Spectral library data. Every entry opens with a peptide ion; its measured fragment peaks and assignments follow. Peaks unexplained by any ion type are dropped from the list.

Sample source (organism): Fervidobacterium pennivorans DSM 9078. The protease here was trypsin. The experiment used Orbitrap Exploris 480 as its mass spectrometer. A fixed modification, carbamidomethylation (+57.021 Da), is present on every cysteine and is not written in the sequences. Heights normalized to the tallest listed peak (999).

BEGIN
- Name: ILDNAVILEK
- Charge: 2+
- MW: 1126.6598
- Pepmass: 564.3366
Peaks
129.102   691 <y1-H2O>
130.086   122 <y1-NH3>
147.113   290 <y1>
199.180   999 <a2>
227.176   245 <b2>
258.144   110 <y2-H2O>
276.156   117 <y2>
285.156   80 <NAV internal>
301.114   264 <DNA internal>
389.239   258 <y3>
400.182   313 <DNAV internal>
502.322   474 <y4>
601.391   175 <y5>
626.351   88 <b6>
672.433   96 <y6>
786.472   193 <y7>
901.498   731 <y8>
1014.583   290 <y9>
END
Confidence in the match: 99%

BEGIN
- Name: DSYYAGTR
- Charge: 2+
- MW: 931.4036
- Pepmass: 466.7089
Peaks
129.066   10 <AG internal>
136.076   999 <imm. Y>
158.092   42 <y1-NH3>
175.071   148 <a2>
175.120   109 <y1>
185.056   18 <b2-H2O>
203.066   61 <b2>
207.113   13 <YA-CO internal>
235.108   15 <YA internal>
259.141   16 <y2-NH3>
292.130   87 <YAG internal>
316.162   34 <y3-NH3>
333.188   134 <y3>
348.119   80 <b3-H2O>
366.130   20 <b3>
387.197   28 <y4-NH3>
404.225   355 <y4>
550.263   19 <y5-NH3>
567.288   453 <y5>
730.350   157 <y6>
END
Confidence in the match: 99%

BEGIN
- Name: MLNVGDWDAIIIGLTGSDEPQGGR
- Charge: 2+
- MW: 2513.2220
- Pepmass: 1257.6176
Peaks
175.119   29 <y1>
186.123   64 <NV-CO internal>
214.119   51 <NV internal>
217.137   79 <a2>
228.134   26 <LN internal>
245.132   105 <b2>
289.163   58 <y3>
359.175   278 <b3>
386.166   52 <NVGD internal>
430.248   74 <a4>
458.245   71 <b4>
514.273   352 <y5>
613.265   46 <b6-NH3>
625.306   29 <y6-H2O>
630.292   77 <b6>
643.314   287 <y6>
799.343   55 <b7-NH3>
816.370   40 <b7>
845.373   55 <y8>
902.396   259 <y9>
931.394   56 <b8>
985.416   125 <b9-NH3>
1002.432   124 <b9>
1003.441   370 <y10>
1098.497   102 <b10-NH3>
1115.524   86 <b10>
1116.522   199 <y11>
1155.537   37 <y12-H2O>
1156.522   26 <y12-NH3>
1173.547   999 <y12>
1211.587   36 <b11-NH3>
1228.598   43 <b11>
1268.622   32 <y13-H2O>
1286.632   640 <y13>
1381.713   26 <y14-H2O>
1399.719   665 <y14>
1512.799   191 <y15>
1583.839   165 <y16>
1698.876   138 <y17>
1884.935   74 <y18>
1999.968   37 <y19>
END
Confidence in the match: 99%

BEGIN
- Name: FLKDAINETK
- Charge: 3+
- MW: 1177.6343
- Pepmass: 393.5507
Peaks
120.080   952 <imm. F>
129.102   999 <y1-H2O>
130.086   240 <y1-NH3>
147.112   392 <y1>
186.122   129 <b3-H2O^2>
233.164   327 <a2>
248.159   243 <y2>
261.158   130 <b2>
315.165   451 <KDA internal>
359.190   100 <y3-H2O>
459.745   78 <y8^2>
474.216   73 <y4-NH3>
491.243   269 <y4>
504.277   62 <b4>
575.315   174 <b5>
790.389   127 <y7>
END
Confidence in the match: 99%